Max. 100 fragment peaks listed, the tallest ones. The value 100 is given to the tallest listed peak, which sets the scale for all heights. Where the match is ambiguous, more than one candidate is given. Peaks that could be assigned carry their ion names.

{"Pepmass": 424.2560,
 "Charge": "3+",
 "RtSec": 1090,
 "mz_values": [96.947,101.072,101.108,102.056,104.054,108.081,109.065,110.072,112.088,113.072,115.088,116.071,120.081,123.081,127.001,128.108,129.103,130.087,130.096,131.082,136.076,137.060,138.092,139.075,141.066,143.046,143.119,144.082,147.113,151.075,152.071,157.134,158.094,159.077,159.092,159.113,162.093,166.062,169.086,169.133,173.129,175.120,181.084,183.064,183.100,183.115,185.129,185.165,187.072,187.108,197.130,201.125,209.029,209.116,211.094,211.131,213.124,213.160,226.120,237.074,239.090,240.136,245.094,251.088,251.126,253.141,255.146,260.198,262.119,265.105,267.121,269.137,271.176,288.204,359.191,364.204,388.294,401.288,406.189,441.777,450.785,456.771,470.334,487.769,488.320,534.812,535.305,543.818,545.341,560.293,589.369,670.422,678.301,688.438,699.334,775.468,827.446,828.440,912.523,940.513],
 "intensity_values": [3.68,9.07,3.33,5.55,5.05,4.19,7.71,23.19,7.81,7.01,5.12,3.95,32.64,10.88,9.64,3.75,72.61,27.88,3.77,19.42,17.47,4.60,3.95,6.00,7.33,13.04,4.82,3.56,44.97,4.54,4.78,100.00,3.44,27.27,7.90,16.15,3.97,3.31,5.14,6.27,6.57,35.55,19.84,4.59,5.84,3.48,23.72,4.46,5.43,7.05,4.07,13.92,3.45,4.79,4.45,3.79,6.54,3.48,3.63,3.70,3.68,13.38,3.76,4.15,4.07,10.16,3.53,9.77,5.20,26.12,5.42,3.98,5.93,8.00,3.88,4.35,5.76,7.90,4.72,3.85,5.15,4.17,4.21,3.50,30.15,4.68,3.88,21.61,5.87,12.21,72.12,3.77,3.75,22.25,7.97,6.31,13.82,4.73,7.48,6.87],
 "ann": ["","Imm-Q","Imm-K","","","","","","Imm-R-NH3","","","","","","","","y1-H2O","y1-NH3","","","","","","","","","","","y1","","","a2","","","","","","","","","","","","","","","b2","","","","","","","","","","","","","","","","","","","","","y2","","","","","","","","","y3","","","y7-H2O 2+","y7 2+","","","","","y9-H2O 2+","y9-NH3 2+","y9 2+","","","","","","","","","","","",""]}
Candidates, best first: {"ALADQLRDKLK": "95%"}
Elemental formula: C55H99N17O17
Precursor mass error: +4.5 ppm
Bonds covered: 5 of 10
Species: Nitrospira moscoviensis
Measured neutral mass: 1269.746 Da
Residues whose order the peaks leave open: A1-L2, A3-D4, Q5-D8
Looks chimeric with: ASVTSLLR/2 at m/z 423.76, with 159.077 b2; 175.120 y1; 288.204 y2; 359.191 b4; 401.288 y3; 488.320 y4; 589.369 y5; 688.438 y6; 775.468 y7

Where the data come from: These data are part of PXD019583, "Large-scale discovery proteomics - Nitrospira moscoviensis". Source organism: Nitrospira moscoviensis. Recorded for this sample: strain: M-1; genome: NZ_CP011801.1; material: cells; medium: NOB mineral salts medium with nitrite; setting: membrane bioreactor, steady state; extract: membrane protein fraction (DDM solubilised). Protease for the digest: trypsin. Measured on Q Exactive.